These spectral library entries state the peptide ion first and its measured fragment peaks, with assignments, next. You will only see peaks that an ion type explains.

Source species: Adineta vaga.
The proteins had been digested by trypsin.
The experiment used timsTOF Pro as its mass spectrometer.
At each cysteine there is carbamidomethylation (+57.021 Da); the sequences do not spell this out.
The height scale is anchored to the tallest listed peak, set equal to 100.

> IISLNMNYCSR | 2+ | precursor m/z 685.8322
1144.48	100 [y9+]
944.37	97 [y7+]
699.29	71 [y5+]
585.24	41 [y4+]
830.33	37 [y6+]
1057.45	28 [y8+]
422.19	26 [y3+]
927.34	22 [y7-NH3+]
572.75	12 [y9++]
415.67	12 [y6++]
314.21	10 [b3+]
296.20	10 [b3-H2O+]
541.33	8 [b5+]
Confidence in the match: fairly confident

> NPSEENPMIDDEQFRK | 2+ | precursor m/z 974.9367
966.43	100 [precursor-NH3++]
965.93	42 [precursor-H2O++]
557.22	37 [b5+]
822.41	32 [y6+]
671.27	30 [b6+]
917.92	29 [y15++]
707.37	23 [y5+]
1278.62	23 [y10+]
937.44	23 [y7+]
654.27	12 [internal PSEENP]
654.24	10 [b6-NH3+]
299.14	9 [b3+]
578.35	8 [y4+]
869.38	8 [y14++]
908.92	8 [y15-H2O++]
410.17	8 [b4-H2O+]
443.18	7 [internal PSEE]
825.87	7 [y13++]
Confidence in the match: confident